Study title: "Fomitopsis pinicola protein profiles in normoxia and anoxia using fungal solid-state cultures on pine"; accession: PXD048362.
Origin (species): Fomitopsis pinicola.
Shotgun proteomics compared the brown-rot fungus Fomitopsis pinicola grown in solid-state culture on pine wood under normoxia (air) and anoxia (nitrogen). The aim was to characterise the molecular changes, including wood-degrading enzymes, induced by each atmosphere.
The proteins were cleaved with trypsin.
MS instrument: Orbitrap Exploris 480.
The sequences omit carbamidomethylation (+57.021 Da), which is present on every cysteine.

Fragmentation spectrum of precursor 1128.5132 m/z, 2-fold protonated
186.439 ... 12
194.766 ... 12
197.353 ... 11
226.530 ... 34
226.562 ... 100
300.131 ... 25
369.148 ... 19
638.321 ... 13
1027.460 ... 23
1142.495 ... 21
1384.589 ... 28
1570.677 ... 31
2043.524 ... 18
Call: NGQSVSIWNQDGGTSSEQAYK (0.90)
Mods: none; Elemental formula: C94H142N28O37; Matched intensity: 46%; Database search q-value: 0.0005; Precursor neutral mass: 2255.012 Da; Residues the ladder does not order: N1-Q3, S4-I7, N9-Q10, G12-S16, E17-K21
Fragment matches:
186.439 ... 12 "?"
194.766 ... 12 "?"
197.353 ... 11 "?"
226.530 ... 34 "?"
226.562 ... 100 "?"
300.131 ... 25 "b(3)"
369.148 ... 19 "b(4)-H2O"
638.321 ... 13 "y(5)"
1027.460 ... 23 "y(10)"
1142.495 ... 21 "y(11)"
1384.589 ... 28 "y(13)"
1570.677 ... 31 "y(14)"
2043.524 ... 18 "?"